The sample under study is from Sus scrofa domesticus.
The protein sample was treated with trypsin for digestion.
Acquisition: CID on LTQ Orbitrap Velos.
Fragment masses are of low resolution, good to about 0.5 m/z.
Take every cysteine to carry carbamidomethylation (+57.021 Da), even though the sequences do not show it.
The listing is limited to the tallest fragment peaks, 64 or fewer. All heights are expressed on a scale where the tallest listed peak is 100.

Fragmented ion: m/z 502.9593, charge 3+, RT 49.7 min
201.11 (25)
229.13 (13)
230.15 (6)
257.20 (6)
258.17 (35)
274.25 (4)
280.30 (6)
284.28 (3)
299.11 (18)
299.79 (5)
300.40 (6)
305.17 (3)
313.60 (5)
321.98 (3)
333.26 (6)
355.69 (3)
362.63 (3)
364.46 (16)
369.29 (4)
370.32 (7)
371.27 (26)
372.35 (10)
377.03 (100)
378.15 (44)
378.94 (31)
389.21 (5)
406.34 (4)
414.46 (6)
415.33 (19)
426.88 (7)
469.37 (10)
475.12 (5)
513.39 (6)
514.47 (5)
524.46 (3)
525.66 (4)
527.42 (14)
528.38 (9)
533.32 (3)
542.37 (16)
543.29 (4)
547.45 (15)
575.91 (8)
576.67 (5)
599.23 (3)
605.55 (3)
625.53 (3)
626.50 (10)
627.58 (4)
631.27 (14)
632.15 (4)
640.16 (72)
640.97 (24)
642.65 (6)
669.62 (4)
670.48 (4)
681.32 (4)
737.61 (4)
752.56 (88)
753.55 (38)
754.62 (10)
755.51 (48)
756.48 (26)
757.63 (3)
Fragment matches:
542.37,y5
752.56,y7 +PL
377.03,y7^2
640.16,y11^2
229.13,b2 +DI
513.39,b4 +QR
626.50,b5 +L
755.51,b6 +E
547.45,b9^2 +PLQ
201.11,a2
543.29,y5 13C
627.58,b5 13C
753.55,y7 13C
756.48,b6 13C
Peptide matches:
1. DIQRLEPLQGPLK, 0.99
Mods: none | Molecular formula: C67H115N19O20 | Calculated mass: 1505.8566 Da | Mass error: -0.3 ppm | Backbone bonds with an ion: 6 of 12 | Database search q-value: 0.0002 | Measured neutral mass: 1505.856 Da | Order not shown by the fragments: D1-I2, Q3-R4, P7-L8, G10-K13